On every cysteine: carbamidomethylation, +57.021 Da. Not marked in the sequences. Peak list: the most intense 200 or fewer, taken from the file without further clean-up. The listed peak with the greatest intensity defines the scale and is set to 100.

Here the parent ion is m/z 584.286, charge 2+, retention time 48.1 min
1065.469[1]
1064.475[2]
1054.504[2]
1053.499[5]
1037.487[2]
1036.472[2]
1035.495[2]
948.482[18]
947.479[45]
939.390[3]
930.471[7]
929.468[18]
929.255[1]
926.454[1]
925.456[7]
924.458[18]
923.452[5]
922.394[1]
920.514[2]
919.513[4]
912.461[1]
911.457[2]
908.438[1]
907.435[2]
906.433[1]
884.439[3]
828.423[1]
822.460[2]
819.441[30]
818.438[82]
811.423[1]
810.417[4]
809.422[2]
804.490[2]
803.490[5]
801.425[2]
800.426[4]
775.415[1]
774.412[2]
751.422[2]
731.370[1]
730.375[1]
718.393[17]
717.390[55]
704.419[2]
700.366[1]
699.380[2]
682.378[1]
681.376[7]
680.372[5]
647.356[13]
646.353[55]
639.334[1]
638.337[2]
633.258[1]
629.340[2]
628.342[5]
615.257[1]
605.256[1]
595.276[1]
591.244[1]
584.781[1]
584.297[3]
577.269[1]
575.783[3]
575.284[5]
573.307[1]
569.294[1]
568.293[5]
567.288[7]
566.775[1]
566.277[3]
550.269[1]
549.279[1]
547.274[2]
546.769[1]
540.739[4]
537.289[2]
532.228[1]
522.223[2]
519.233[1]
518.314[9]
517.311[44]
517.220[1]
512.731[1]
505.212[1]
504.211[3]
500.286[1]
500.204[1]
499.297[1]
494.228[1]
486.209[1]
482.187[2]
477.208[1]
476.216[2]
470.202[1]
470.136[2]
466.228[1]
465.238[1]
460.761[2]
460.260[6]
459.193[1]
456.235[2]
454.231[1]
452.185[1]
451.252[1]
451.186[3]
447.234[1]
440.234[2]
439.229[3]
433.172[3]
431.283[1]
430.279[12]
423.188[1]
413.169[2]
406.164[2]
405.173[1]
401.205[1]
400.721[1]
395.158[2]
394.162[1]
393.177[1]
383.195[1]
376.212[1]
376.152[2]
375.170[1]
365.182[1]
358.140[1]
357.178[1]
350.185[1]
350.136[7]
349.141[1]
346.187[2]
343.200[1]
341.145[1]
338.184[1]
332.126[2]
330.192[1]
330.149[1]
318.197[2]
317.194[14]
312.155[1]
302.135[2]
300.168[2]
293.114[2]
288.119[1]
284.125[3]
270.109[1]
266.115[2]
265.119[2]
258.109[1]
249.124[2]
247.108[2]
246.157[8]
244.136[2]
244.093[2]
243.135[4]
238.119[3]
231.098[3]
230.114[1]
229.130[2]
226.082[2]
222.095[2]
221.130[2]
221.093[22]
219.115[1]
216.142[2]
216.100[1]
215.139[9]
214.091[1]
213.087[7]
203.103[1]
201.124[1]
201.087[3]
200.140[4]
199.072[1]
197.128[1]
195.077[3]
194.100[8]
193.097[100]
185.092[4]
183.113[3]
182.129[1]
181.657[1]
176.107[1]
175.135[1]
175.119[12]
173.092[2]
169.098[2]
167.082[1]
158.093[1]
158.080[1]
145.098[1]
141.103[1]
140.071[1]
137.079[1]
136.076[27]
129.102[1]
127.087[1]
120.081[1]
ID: GYETAESLAAR
Match probability: 99%
Formula: C49H78N14O19
Share of listed intensity explained: 73%
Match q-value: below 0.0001
Protein: Probable acyl-CoA dehydrogenase FadE10 (fadE10, P9WQF7)
Protein positions: 391-401
Species: Mycobacterium tuberculosis
Neutral mass: 1166.557 Da
Order not fixed by the main ion series: G1-Y2
Fragment ions:
136.076 immonium Y
137.079 immonium Y M+1
145.098 TA-28 internal
158.093 y1-17
173.092 TA internal
175.119 y1
183.113 SL-18 internal
193.097 a2
194.100 a2 M+1
201.087 AE internal
201.124 SL internal
203.103 ET-28 internal
213.087 ET-18 internal
214.091 ET-18 internal M+1
221.093 b2
222.095 b2 M+1
229.130 y2-17
231.098 ET internal
246.157 y2
265.119 YE-28 internal
270.109 AES-18 internal
284.125 ETA-18 internal
288.119 AES internal
293.114 YE internal
300.168 y3-17
302.135 ETA internal
317.194 y3
318.197 y3 M+1
332.126 b3-18
343.200 SLAA internal
350.136 b3
376.152 YET-18 internal
394.162 YET internal
400.721 y8-18^2+
401.205 AESL internal
423.188 a4
430.279 y4
431.283 y4 M+1
433.172 b4-18
451.186 b4
465.238 y9-18^2+
494.228 a5
499.297 y5-18
500.286 y5-17
504.211 b5-18
505.212 b5-18 M+1
517.311 y5
518.314 y5 M+1
522.223 b5
546.769 y10-18^2+
547.274 y10-18^2+ M+1
575.284 prec-18^2+
575.783 prec-18^2+ M+1
628.342 y6-18
633.258 b6-18
646.353 y6
647.356 y6 M+1
699.380 y7-18
700.366 y7-17
717.390 y7
718.393 y7 M+1
800.426 y8-18
801.425 y8-18 M+1
818.438 y8
819.441 y8 M+1
929.468 y9-18
930.471 y9-18 M+1
947.479 y9
948.482 y9 M+1

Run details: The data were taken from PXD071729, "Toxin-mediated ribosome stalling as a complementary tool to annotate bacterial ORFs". Sample from Mycobacterium tuberculosis H37Rv. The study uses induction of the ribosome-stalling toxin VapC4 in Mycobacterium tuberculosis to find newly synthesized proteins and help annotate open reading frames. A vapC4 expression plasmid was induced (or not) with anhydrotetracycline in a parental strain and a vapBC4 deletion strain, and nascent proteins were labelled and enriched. Enzymatic digestion was performed using trypsin. MS instrument: Orbitrap Eclipse.